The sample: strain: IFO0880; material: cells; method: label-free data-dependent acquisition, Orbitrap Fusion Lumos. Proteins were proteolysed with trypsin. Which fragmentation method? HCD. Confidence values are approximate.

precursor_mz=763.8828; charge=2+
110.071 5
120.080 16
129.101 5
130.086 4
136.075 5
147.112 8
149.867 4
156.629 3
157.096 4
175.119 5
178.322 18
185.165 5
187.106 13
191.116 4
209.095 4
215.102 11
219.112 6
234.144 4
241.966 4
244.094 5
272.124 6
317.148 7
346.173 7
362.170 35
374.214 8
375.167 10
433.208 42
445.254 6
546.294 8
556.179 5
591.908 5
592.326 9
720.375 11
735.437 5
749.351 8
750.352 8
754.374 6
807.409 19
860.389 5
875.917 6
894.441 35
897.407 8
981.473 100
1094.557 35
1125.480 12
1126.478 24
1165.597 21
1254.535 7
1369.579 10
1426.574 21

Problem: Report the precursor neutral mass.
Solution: From (m/z − 1.00728) × 2 we get 1525.751 Da.

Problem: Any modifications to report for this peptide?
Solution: Negative.

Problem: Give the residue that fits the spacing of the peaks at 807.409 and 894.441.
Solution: For a gap of 87.032, the match is serine (S), with residue mass 87.032.

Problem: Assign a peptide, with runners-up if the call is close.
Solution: DVFAISSSQFAAQR
P(correct): 99%
Could also be: nothing close

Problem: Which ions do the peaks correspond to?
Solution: [(981.473, "y9"), (433.208, "b4"), (1094.557, "y10"), (362.170, "b3"), (894.441, "y8"), (1165.597, "y11"), (807.409, "y7"), (120.080, "F immonium"), (187.106, "a2"), (215.102, "b2"), (720.375, "y6"), (546.294, "b5"), (374.214, "y3"), (445.254, "y4"), (219.112, "int FA"), (175.119, "y1"), (191.116, "int FA-28")]

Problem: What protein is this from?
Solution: WD repeat protein YBl104C-like protein (Rt10032_c15g5433, A0A511KNH1, Rhodotorula toruloides), residues 712 to 725 (not unique: other genes encoding it, 2).

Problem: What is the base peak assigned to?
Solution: It is y9 at m/z 981.473: the last 9 residues (SSSQFAAQR), charge 1+.

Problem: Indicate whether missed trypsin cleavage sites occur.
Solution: None were missed.

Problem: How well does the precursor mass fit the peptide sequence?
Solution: Calc. m/z 763.8835, error -1.0 ppm.